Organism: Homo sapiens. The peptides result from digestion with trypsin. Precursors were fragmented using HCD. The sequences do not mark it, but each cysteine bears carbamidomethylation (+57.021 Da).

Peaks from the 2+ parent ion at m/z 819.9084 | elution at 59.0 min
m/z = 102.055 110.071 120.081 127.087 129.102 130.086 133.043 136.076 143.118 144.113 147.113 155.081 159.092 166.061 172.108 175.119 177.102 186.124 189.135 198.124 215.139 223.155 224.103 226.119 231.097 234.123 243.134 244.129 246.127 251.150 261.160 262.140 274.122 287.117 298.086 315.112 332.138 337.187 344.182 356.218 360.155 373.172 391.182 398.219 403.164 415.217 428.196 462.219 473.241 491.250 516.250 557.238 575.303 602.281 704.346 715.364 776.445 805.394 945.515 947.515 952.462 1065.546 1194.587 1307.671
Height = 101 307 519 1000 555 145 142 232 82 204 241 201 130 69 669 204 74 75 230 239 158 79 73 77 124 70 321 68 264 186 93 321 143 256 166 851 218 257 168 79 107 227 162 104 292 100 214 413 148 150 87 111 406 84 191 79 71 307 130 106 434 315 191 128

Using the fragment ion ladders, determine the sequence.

The uncharged mass of the precursor at m/z 819.9084 (2+) is 1637.802 Da.

y series, C-terminal end first, starting from the mass of water plus a proton (19.018):
y1 147.113: +128.095 = K
y2 262.140: +115.027 = D
y3 391.182: +129.042 = E
y4 462.219: +71.037 = A
y5 575.303: +113.084 = L/I
y6 704.346: +129.043 = E
y7 805.394: +101.048 = T
y8 952.462: +147.068 = F
y9 1065.546: +113.084 = L/I
y10 1194.587: +129.041 = E
y11 1307.671: +113.084 = L/I
Mass difference, last y ion to MH+: 331.14 = an unassigned stretch

b series, read from the N-terminus, beginning at a proton (1.007):
b1 172.108: +171.101 = K with the terminal +43.01
b2 332.138: +160.030 = C(+57.02)

Peptide matched to the spectrum: (+43.01)-KCLELFTELAEDK, computed mass 1637.797 Da. Caveat: nothing in these steps tells L from I.

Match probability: 0.99
What each peak is: 147.113 y1; 262.140 y2; 391.182 y3; 462.219 y4; 575.303 y5; 704.346 y6; 805.394 y7; 952.462 y8; 1065.546 y9; 1194.587 y10; 1307.671 y11; 172.108 b1; 332.138 b2; 129.102 y1-H2O; 130.086 y1-NH3; 244.129 y2-H2O; 373.172 y3-H2O; 315.112 b2-NH3; 428.196 b3-NH3; 557.238 b4-NH3; 144.113 a1; 215.139 int(LE-CO); 231.097 int(TE); 243.134 int(LE); 246.127 int(CL-CO); 261.160 int(LF); 274.122 int(CL); 344.182 int(TEL); 356.218 int(LEL); 403.164 int(CLE); 415.217 int(TELA); 491.250 int(ELFT); 516.250 int(CLEL); 102.055 immonium E; 120.081 immonium F; 133.043 immonium C(cam)